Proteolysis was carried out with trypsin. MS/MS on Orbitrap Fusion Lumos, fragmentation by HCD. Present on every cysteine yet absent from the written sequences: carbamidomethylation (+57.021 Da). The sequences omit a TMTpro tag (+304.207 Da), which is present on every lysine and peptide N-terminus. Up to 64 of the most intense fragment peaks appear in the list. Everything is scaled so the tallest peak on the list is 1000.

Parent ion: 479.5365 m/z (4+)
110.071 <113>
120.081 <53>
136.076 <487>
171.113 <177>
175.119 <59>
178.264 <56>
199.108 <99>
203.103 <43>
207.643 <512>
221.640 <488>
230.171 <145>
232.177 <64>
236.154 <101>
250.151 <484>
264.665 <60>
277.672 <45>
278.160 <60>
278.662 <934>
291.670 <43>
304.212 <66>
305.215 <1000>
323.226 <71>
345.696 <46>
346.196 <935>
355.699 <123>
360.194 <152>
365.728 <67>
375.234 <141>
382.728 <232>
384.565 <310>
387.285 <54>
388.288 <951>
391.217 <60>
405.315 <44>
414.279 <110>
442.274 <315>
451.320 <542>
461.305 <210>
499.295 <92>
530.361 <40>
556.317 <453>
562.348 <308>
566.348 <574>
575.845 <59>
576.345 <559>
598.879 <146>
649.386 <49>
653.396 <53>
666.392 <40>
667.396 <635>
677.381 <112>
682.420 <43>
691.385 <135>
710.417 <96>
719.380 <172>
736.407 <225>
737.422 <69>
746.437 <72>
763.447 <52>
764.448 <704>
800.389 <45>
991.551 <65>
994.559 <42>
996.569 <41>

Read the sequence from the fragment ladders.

Precursor m/z = 479.5365, charge = 4+, neutral mass = 1914.117 Da.

y series read C-terminus first; origin at water plus a proton (19.018):
y1 451.320: +432.302 = K(+304.21)
y2 566.348: +115.028 = D
y3 667.396: +101.048 = T
y4 764.448: +97.052 = P
From the last y ion to the whole peptide (MH+): 1150.68 = an unresolved gap

b series, read from the N-terminus, beginning at a proton (1.007):
b1 442.274: +441.267 = H with the terminal +304.21
b2 499.295: +57.021 = G
b3 556.317: +57.022 = G
b4 719.380: +163.063 = Y

The complement of y 764.448 lies 432.30 from b 719.380: K(+304.21)

The peptide HGGYKPTDK is the match, with a theoretical mass of 1914.114 Da.

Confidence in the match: 99%
Ions assigned:
- Imm-H, 110.071
- Imm-Y, 136.076
- internal PT-CO, 171.113
- internal PT, 199.108
- b1++, 221.640
- b2++, 250.151
- b3++, 278.662
- whole tag, 305.215
- b4++, 360.194
- y4++, 382.728
- b5+++, 384.565
- a1, 414.279
- b1, 442.274
- y1, 451.320
- b2, 499.295
- internal KP, 530.361
- b3, 556.317
- y2, 566.348
- b5++, 576.345
- y5++, 598.879
- y3-H2O, 649.386
- internal GYK, 653.396
- b7-H2O++, 666.392
- y3, 667.396
- a4, 691.385
- internal GGYK, 710.417
- b4, 719.380
- y4-H2O, 746.437
- y4, 764.448